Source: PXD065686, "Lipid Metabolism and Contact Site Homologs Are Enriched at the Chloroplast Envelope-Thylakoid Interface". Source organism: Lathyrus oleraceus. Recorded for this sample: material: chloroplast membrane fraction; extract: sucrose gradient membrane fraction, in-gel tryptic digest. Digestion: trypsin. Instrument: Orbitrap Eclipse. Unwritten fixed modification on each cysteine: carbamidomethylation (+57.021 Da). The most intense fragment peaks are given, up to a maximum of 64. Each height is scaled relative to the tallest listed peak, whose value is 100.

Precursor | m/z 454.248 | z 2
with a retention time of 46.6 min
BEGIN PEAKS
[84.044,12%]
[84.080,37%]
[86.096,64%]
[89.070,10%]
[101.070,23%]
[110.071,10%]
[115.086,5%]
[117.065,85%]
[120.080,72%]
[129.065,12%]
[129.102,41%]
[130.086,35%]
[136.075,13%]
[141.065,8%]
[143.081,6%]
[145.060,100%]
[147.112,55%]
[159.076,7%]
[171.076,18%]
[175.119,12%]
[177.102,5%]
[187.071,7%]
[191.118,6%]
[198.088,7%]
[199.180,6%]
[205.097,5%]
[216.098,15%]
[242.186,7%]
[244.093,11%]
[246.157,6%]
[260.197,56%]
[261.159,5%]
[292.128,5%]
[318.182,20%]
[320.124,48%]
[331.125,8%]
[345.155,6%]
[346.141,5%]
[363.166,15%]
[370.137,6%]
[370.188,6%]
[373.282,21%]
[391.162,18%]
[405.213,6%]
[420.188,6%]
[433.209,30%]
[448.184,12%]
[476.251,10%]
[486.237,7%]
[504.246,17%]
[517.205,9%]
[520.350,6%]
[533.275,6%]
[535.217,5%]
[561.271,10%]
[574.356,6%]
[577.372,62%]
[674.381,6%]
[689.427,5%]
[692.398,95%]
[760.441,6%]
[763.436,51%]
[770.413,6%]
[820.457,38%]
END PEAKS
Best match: SGADGFIIK
ID confidence: 0.99
Molecular formula: C41H66N10O13
Calculated mass: 906.4811 Da
Explained intensity: 81%
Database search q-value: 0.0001
Species: Pisum sativum
Fragment ions: {"immonium K-NH3": 84.08, "immonium L/I": 86.10, "int GA-CO": 101.07, "a2": 117.07, "immonium F": 120.08, "int GA": 129.07, "y1-H2O": 129.10, "y1-NH3": 130.09, "b2": 145.06, "y1": 147.11, "int AD-CO": 159.08, "int GF-CO": 177.10, "int AD": 187.07, "b3-H2O": 198.09, "int GF": 205.10, "b3": 216.10, "y2-H2O": 242.19, "int GAD": 244.09, "y2": 260.20, "int FI": 261.16, "int GFI": 318.18, "int DGF": 320.12, "b4": 331.13, "b5-H2O": 370.14, "y3": 373.28, "int ADGF": 391.16, "int DGFI": 433.21, "b6-H2O": 517.21, "y4": 520.35, "b6": 535.22, "y5": 577.37, "y6": 692.40, "y7": 763.44, "y8": 820.46}